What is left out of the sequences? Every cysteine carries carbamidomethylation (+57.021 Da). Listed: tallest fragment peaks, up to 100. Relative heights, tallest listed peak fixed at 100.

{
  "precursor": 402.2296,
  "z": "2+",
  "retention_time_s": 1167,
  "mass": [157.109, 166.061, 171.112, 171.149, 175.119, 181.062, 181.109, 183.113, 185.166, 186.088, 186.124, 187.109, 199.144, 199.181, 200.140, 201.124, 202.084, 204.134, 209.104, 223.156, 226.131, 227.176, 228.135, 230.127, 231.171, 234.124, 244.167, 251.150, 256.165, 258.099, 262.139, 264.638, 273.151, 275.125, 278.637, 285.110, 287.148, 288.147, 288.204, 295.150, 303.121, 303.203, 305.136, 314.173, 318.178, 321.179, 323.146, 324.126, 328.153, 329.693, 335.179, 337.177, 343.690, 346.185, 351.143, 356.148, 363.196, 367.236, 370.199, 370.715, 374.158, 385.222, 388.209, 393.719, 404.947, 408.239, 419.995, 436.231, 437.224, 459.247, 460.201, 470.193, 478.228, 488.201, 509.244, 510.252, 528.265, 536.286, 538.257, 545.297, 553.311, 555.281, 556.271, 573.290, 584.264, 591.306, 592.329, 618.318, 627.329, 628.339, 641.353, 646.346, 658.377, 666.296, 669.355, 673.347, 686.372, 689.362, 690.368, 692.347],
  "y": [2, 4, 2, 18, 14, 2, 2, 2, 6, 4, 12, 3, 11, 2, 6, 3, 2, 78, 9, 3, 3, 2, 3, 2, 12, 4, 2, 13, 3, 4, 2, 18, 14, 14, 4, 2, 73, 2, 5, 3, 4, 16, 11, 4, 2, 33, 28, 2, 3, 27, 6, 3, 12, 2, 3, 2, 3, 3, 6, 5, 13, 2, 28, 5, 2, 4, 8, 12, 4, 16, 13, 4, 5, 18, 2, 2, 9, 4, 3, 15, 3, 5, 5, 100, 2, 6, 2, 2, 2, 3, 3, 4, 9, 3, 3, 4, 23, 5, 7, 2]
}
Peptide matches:
1. IHHANLV 0.98
Mods: none | Elemental formula: C36H58N12O9 | Theoretical neutral mass: 802.4450 Da | Explained intensity: 45% | Protein's organism: Aquifex aeolicus | Measured neutral mass: 802.445 Da | Residues whose order the peaks leave open: none
Peaks accounted for: a2 223.16, b4^2 230.13, y2 231.17, b2 251.15, b5-NH3^2 278.64, b5^2 287.15, HAN internal 323.15, b6-NH3^2 335.18, y6-NH3^2 337.18, b6^2 343.69, b3-H2O 370.20, b3 388.21, p-NH3^2 393.72, HANL internal 436.23, b4 459.25, HHAN internal 460.20, y5-NH3 536.29, a5 545.30, y5 553.31, b5-H2O 555.28, b5 573.29, a6 658.38, y6-NH3 673.35, b6 686.37, y6 690.37

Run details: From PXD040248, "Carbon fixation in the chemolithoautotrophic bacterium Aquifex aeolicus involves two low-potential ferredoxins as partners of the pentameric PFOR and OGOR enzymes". Sample from Aquifex aeolicus. Sample details: strain: VF5; material: cells; medium: SME mineral medium with thiosulfate under H2/CO2; time: late exponential phase; extract: total protein extract (5% SDS), S-Trap digestion. The peptides result from digestion with trypsin. Instrument: Q Exactive, HCD.